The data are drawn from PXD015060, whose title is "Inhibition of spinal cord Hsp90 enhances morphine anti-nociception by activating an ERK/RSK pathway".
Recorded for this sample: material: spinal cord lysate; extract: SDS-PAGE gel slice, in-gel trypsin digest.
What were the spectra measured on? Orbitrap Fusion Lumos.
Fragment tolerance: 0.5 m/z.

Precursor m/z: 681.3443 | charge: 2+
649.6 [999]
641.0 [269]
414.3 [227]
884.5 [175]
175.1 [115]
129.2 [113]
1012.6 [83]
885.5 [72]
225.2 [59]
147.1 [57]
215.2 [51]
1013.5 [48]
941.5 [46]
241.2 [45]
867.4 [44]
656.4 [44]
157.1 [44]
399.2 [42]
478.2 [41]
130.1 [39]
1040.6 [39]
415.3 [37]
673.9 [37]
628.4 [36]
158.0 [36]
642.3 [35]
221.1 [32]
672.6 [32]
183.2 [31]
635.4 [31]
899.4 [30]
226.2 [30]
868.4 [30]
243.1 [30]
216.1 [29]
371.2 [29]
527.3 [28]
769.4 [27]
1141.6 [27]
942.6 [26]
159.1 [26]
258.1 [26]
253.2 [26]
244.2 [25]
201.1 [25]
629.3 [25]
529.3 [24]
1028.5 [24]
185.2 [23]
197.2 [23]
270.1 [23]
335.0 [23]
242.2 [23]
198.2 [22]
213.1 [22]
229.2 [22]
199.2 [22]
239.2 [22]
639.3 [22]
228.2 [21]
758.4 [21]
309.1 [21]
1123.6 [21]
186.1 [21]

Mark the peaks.
* 175.1 = y1
* 478.2 = y4
* 270.1 = b2
* 399.2 = b3
* 527.3 = b4
* 656.4 = b5
* 769.4 = b6
* 884.5 = b7
* 941.5 = b8
* 1040.6 = b9
* 157.1 = y1-H2O
* 253.2 = b2-NH3
* 639.3 = b5-NH3
* 867.4 = b7-NH3
* 129.2 = a1
* 371.2 = a3
* 628.4 = a5
* 1012.6 = a9
* 868.4 = b7-NH3 isotope
* 885.5 = b7 isotope
* 942.6 = b8 isotope

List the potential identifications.
RLEQEIDGVM(ox)R
Match confidence: very high